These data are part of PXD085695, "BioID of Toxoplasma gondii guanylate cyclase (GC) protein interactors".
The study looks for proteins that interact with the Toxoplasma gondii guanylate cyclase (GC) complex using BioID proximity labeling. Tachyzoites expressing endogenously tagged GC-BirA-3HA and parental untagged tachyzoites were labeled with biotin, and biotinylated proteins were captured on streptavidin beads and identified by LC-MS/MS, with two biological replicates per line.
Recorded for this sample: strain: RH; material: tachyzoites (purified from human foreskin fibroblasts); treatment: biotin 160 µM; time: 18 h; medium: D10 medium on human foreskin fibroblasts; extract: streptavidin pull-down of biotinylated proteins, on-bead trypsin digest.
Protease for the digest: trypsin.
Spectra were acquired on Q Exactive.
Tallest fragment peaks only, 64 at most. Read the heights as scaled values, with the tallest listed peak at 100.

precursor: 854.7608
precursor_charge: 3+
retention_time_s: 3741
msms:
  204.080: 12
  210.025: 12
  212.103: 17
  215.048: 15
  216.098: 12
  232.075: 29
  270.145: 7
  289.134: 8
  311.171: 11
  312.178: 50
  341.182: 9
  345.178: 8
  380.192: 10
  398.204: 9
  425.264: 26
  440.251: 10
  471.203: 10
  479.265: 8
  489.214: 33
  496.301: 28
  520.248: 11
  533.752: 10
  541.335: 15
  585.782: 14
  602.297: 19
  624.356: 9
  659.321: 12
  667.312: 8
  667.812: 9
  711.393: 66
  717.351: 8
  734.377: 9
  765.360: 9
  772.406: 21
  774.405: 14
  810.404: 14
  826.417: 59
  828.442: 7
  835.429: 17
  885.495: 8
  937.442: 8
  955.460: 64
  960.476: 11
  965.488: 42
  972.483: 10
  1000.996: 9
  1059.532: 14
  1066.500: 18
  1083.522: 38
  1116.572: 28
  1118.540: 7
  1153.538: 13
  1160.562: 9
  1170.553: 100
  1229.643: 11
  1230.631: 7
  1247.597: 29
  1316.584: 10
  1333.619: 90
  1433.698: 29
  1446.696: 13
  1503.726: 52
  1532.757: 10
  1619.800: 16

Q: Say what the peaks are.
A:
312.178	y2 +HR
425.264	y3 +L
496.301	y4 +A
624.356	y5 +Q
711.393	y6 +S
826.417	y7 +D
955.460	y8 +E
1083.522	y9 +Q
1170.553	y10 +S
585.782	y10++
1333.619	y11 +Y
667.312	y11++
1446.696	y12 +I
1503.726	y13 +G
232.075	b2 +AC[+57.0215]
489.214	b4 +KE
602.297	b5 +L
659.321	b6 +G
772.406	b7 +I
960.476	b9 +TS
1116.572	b11 +VG
937.442	y8-H2O
1066.500	y9-NH3
533.752	y9-NH3++
1153.538	y10-NH3
1316.584	y11-NH3
972.483	y18-NH3++
471.203	b4-H2O
204.080	a2
216.098	internal SQ
289.134	internal C[+57.0215]K
345.178	internal TSVG
667.812	y11++ isotope

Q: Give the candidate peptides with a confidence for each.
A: {"AC[+57.0215]KELGITSVGIYSQEDSQALHR": 0.99}
Further peaks fit a co-eluting peptide: MSGEC[+57.0215]APNVSVSVSTSHTTISGGGSR (3+), giving y6 520.248, y8 734.377, y9 835.429, y12 1160.562, y13 1247.597, y15 1433.698, y17 1619.800